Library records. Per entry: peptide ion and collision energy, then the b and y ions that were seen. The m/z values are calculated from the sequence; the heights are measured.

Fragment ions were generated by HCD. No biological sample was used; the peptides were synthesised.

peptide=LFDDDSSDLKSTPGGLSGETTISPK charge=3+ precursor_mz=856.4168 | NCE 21
1) 244.166/64 = y2
2) 261.160/318 = b2
3) 331.198/121 = y3
4) 376.187/120 = b3
5) 444.282/18 = y4
6) 460.240/12 = y9(2+)
7) 491.214/70 = b4
8) 516.782/23 = y10(2+)
9) 545.329/16 = y5
10) 606.241/96 = b5
11) 612.275/11 = b11(2+)
12) 622.330/1000 = y13(2+)
13) 646.377/60 = y6
14) 662.799/103 = b12(2+)
15) 672.854/48 = y14(2+)
16) 693.273/41 = b6
17) 711.325/13 = b13(2+)
18) 716.370/23 = y15(2+)
19) 739.836/28 = b14(2+)
20) 768.347/64 = b15(2+)
21) 775.420/30 = y7
22) 780.417/97 = y16(2+)
23) 824.889/141 = b16(2+)
24) 832.441/221 = y8
25) 836.959/119 = y17(2+)
26) 868.405/88 = b17(2+)
27) 894.473/75 = y18(2+)
28) 895.332/37 = b8
29) 919.473/334 = y9
30) 937.989/137 = y19(2+)
31) 961.437/17 = b19(2+)
32) 981.505/212 = y20(2+)
33) 1008.416/49 = b9
34) 1032.557/35 = y10
35) 1039.018/135 = y21(2+)
36) 1089.579/41 = y11
37) 1096.532/137 = y22(2+)
38) 1119.026/28 = b22(2+)
39) 1136.511/32 = b10
40) 1146.600/64 = y12
41) 1154.045/723 = y23(2+)
42) 1162.542/26 = b23(2+)
43) 1223.543/24 = b11
44) 1227.580/68 = y24(2+)
45) 1243.653/242 = y13
46) 1324.590/222 = b12
47) 1431.733/17 = y15

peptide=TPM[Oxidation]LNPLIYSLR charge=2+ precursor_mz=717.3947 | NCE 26
1) 175.119/173 = y1
2) 199.108/170 = b2
3) 288.203/61 = y2
4) 346.143/112 = b3
5) 375.235/106 = y3
6) 459.227/235 = b4
7) 538.298/282 = y4
8) 573.270/397 = b5
9) 618.344/122 = y10(2+)
10) 651.382/115 = y5
11) 666.871/468 = y11(2+)
12) 764.466/54 = y6
13) 783.407/73 = b7
14) 861.519/1000 = y7
15) 896.491/70 = b8
16) 975.562/399 = y8
17) 1088.646/164 = y9
18) 1235.682/87 = y10

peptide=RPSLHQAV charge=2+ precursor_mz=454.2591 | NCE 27
1) 118.086/35 = y1
2) 189.123/39 = y2
3) 254.161/10 = b2
4) 296.172/73 = b5(2+)
5) 317.182/50 = y3
6) 341.193/5 = b3
7) 360.201/1000 = b6(2+)
8) 395.720/766 = b7(2+)
9) 591.336/433 = b5
10) 654.357/4 = y6
11) 719.395/54 = b6
12) 751.410/12 = y7
13) 790.432/8 = b7

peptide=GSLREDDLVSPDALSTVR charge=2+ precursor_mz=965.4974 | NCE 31
1) 175.119/341 = y1
2) 646.388/826 = y6
3) 658.315/400 = b6
4) 773.342/1000 = b7
5) 858.468/220 = y8
6) 945.500/314 = y9
7) 985.495/291 = b9
8) 1044.568/156 = y10
9) 1072.527/162 = b10
10) 1157.652/645 = y11
11) 1272.679/411 = y12
12) 1284.607/590 = b12
13) 1355.644/134 = b13
14) 1387.706/114 = y13
15) 1516.749/188 = y14

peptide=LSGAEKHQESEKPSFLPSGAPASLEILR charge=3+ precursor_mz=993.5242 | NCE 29
1) 175.119/59 = y1
2) 201.123/29 = b2
3) 258.145/26 = b3
4) 458.225/35 = b5
5) 605.843/134 = y12(2+)
6) 662.828/72 = b12(2+)
7) 711.355/32 = b13(2+)
8) 827.962/66 = y16(2+)
9) 828.405/176 = b15(2+)
10) 851.437/60 = b8
11) 884.947/736 = b16(2+)
12) 898.536/281 = y8
13) 980.480/62 = b9
14) 1026.594/72 = y10
15) 1041.019/65 = b20(2+)
16) 1113.626/65 = y11
17) 1196.554/89 = b11
18) 1197.127/71 = y22(2+)
19) 1210.679/1000 = y12
20) 1323.763/65 = y13
21) 1654.916/43 = y16
22) 1768.886/43 = b16